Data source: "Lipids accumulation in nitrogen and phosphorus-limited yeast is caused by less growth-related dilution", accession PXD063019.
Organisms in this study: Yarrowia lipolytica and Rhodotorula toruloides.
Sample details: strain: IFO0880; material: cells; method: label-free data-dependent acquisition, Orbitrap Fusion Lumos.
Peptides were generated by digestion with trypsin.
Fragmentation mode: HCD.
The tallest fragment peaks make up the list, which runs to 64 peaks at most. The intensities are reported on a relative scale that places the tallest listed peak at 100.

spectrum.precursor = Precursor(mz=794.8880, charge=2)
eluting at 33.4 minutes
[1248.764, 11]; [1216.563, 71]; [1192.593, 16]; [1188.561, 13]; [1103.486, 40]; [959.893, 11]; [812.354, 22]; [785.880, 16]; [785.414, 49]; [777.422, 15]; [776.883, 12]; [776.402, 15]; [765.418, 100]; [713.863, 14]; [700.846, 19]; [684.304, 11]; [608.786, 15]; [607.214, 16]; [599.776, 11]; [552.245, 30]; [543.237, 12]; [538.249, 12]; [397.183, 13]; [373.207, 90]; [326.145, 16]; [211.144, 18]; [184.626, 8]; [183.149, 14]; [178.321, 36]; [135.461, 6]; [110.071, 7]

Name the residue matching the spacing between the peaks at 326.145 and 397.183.
The difference is 71.038, which corresponds to alanine (A), residue mass 71.037.

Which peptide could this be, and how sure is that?
TSHATGEQPGHIPLGS
Confidence: almost certain, 99%

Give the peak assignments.
* 110.071 = imm(H)
* 183.149 = internal IP-CO
* 211.144 = internal IP
* 326.145 = b_3
* 373.207 = y_4
* 397.183 = b_4
* 543.237 = b_11-H2O++
* 552.245 = b_11++
* 599.776 = b_12-H2O++
* 608.786 = b_12++
* 700.846 = y_14++
* 713.863 = b_14++
* 777.422 = y_8
* 785.880 = precursor-H2O++
* 812.354 = b_8
* 1103.486 = b_11
* 1192.593 = y_12
* 1216.563 = b_12

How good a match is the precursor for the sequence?
By calculation the m/z is 794.8893, which means an error of -1.7 ppm.

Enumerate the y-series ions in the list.
y4, y8, y12 and y14.

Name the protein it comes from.
RHTO0S23e00210g1_1 (RHTO0S_23e00210g, A0A061BGL7, Rhodotorula toruloides), residues 51 to 66 (not unique: other genes encoding it, 1).

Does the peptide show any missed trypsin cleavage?
Missed cleavages: none.